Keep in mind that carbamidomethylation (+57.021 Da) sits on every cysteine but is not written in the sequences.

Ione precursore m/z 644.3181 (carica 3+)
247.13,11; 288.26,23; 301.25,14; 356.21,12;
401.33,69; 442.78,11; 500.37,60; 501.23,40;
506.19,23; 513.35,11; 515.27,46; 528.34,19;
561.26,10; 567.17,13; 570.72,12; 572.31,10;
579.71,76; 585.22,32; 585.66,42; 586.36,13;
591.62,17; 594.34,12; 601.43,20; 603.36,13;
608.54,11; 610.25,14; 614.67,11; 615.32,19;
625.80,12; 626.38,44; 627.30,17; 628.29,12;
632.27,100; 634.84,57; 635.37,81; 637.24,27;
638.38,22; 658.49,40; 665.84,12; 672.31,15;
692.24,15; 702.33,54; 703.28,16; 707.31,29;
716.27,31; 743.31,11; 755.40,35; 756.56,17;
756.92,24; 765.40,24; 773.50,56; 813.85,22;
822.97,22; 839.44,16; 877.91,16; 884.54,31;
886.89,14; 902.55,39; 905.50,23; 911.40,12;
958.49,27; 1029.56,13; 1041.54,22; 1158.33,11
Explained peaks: {"y2": 288.26, "y5++": 301.25, "y3": 401.33, "y4": 500.37, "b9++": 515.27, "b10++": 579.71, "y5": 601.43, "b11++": 637.24, "y6": 658.49, "b12++": 665.84, "y12++": 692.24, "b13-H2O++": 707.31, "b13++": 716.27, "y13++": 765.40, "y7": 773.50, "y15++": 886.89, "y8": 902.55, "b9": 1029.56}
Peptide: ASQDFEHTLEDGTVIIR (prob. 0.99)
PTMs: none
Formula: C83H131N23O30
Explained intensity: 36%
Backbone bonds with an ion: 10 of 16
Source protein: Major vault protein (AB1Y20_012266, A0AB34IRM6)
Residues: 146-162

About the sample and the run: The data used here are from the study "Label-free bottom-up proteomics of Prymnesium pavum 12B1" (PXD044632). Taxon: Prymnesium parvum. The sample was digested using trypsin. Recorded with CID fragmentation (instrument: Orbitrap Fusion). The fragment scans are low resolution (about ±0.5 m/z).